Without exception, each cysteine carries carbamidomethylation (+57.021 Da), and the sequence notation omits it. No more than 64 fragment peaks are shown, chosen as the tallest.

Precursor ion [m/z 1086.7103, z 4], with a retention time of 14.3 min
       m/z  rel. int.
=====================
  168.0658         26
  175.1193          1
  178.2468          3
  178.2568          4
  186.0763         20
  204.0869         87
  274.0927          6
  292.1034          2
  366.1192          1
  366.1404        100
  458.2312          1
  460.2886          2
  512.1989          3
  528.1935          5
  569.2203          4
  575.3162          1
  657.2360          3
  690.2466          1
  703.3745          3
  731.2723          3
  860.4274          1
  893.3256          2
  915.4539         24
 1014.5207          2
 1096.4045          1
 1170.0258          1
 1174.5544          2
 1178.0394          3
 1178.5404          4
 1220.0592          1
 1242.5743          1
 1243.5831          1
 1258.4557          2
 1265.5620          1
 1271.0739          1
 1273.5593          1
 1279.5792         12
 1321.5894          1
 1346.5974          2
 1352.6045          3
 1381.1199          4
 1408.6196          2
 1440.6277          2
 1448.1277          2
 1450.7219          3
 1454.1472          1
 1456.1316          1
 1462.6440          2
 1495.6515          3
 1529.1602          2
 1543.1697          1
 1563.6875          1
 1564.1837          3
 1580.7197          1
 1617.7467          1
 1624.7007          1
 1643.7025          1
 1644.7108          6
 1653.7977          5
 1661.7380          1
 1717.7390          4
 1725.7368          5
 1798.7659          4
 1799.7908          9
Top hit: GLTFQQNASSM[+15.9949]CVPDQDTAIR with an N-glycan of about 1988 Da, composition not settled, taking the precursor as the M+1 isotope peak
Confidence: 0.90
Neutral mass: 4342.812 Da
Peak identities: 168.0658: ox HexNAc-2H2O, 175.1193: y1, 186.0763: ox HexNAc-H2O, 204.0869: ox HexNAc, 366.1404: ox HexHexNAc, 458.2312: y8^2, 460.2886: y4, 528.1935: ox Hex2HexNAc, 575.3162: y5, 703.3745: y6, 860.4274: b8, 915.4539: y8, 1014.5207: y9, 1174.5544: y10, 1178.0394: Y0^2, 1178.5404: Y0^2+i, 1279.5792: Y1^2, 1321.5894: y11, 1381.1199: Y2^2, 1408.6196: y12, 1440.6277: b13, 1495.6515: y13, 1543.1697: Y4^2

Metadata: Species of origin: Homo sapiens. Protein digestion was performed with trypsin. Fragment spectra were generated by HCD and measured on Orbitrap Fusion Lumos.